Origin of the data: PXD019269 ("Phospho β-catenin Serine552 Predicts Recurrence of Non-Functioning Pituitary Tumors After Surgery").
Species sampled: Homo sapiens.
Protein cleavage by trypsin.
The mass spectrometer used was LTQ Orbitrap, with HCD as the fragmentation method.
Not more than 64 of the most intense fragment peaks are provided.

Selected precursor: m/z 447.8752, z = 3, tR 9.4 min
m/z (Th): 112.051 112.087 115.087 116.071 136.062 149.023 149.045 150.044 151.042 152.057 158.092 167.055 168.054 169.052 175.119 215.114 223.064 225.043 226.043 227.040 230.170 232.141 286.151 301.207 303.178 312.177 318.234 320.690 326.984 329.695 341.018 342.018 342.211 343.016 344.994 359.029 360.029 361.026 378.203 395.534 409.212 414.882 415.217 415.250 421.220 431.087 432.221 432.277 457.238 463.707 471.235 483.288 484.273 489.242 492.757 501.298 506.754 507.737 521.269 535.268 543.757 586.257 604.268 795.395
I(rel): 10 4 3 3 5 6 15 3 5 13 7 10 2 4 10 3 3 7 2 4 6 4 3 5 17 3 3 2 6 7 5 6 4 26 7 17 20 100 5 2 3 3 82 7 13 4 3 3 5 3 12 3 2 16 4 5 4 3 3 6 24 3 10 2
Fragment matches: 175.119 -> y1, 232.141 -> y2, 303.178 -> y3, 432.221 -> y4, 489.242 -> y5, 604.268 -> y6, 301.207 -> b1, 415.250 -> b2, 158.092 -> y1-NH3, 215.114 -> y2-NH3, 286.151 -> y3-NH3, 471.235 -> y5-H2O, 586.257 -> y6-H2O, 484.273 -> b3-H3PO4, 320.690 -> b4-H3PO4^2+, 378.203 -> b5-H3PO4^2+, 506.754 -> b8-H3PO4^2+, 535.268 -> b9-H3PO4^2+, 415.217 -> parent-H3PO4^3+, 112.087 -> immonium R-NH3, 230.170 -> tag ion
Leading candidate: [TMT6plex]-ANS[Phospho]RDGEAGR
Probability: 0.99
Molecular formula: C46[13C]4H86N18[15N]O22P; Calculated monoisotopic mass: 1340.6037 Da; Cleavages seen: 8 of 9; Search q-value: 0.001; From protein: Rho guanine nucleotide exchange factor 2 (ARHGEF2, Q92974); Position in protein: 780-789; Residues the ladder does not order: S3-R4